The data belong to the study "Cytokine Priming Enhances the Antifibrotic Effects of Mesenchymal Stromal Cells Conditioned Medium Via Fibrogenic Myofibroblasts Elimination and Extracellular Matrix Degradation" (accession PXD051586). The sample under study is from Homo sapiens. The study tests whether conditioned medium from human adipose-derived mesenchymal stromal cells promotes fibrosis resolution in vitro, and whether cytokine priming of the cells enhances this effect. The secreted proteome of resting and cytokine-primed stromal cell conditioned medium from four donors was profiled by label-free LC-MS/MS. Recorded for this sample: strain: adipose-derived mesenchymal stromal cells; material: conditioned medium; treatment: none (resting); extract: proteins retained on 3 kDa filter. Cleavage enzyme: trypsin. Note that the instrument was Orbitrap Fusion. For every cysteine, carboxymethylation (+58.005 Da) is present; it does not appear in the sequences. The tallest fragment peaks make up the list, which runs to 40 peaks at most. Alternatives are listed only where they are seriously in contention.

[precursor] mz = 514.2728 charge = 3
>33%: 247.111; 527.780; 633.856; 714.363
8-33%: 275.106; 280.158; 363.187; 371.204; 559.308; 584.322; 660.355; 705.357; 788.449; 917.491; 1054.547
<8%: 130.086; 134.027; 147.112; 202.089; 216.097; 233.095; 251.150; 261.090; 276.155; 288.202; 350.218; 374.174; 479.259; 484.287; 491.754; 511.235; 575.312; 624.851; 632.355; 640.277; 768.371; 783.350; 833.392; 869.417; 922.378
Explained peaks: y(1) (147.112), y(2) (276.155), y(3) (363.187), y(5) (559.308), y(5)++ (280.158), y(6) (660.355), y(7) (788.449), y(8) (917.491), y(9) (1054.547), y(9)++ (527.780), y(10)++ (584.322), y(11)++ (633.856), y(12)++ (714.363), b(2) (275.106), b(3) (374.174), b(8)++ (491.754), y(1)-NH3 (130.086), y(10)-H2O++ (575.312), y(11)-H2O++ (624.851), y(12)-H2O++ (705.357), a(2) (247.111), internal CV-CO (233.095), internal LH (251.150), internal CV (261.090), internal VLH (350.218), internal VLHE (479.259), internal CVLH (511.235)
Leading candidate: LCVLHEKTPVSEK
Match confidence: 0.99
Modifications: only the fixed ones
Molecular formula: C67H113N17O22S
Monoisotopic mass: 1539.7967 Da
Intensity explained: 88%
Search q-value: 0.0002
Protein: Albumin (ALB, P02769)
Location: 483-495
Order not shown by the fragments: P9-V10